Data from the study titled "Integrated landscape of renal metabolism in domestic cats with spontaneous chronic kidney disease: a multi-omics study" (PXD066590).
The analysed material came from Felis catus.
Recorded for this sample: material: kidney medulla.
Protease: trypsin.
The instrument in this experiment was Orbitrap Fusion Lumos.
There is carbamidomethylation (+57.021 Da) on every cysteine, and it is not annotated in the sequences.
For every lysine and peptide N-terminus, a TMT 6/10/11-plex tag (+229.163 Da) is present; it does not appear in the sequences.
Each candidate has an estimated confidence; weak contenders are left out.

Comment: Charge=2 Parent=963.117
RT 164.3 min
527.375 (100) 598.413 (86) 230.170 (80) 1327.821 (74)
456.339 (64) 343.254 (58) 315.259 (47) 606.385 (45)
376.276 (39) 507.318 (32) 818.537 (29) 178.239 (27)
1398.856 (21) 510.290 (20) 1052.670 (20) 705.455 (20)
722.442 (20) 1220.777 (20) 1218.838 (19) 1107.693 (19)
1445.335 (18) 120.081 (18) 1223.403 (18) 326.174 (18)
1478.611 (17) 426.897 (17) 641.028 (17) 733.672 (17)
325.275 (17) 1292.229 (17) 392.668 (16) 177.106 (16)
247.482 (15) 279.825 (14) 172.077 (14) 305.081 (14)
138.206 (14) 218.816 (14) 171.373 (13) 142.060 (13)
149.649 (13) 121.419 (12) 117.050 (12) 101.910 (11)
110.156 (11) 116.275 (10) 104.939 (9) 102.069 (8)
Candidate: ILAAPVELALVVMK
Confidence: very strong
Modifications: only the fixed ones
Theoretical neutral mass: 1924.2201 Da
Protein match: UDP-glucose glycoprotein glucosyltransferase 1 (UGGT1, A0ABI7YAP5)
Protein positions: 334-347
Species: Felis catus
Order taken from the database: P5-A9
Assigned peaks: {"tag ion": 230.17, "a1": 315.26, "int(PVE)": 326.17, "b1": 343.25, "y1": 376.28, "b2": 456.34, "y2": 507.32, "int(PVELA)": 510.29, "b3": 527.38, "b4": 598.41, "y3": 606.39, "y4": 705.46, "y5": 818.54, "b9": 1107.69, "b10": 1220.78, "y10": 1327.82, "y11": 1398.86}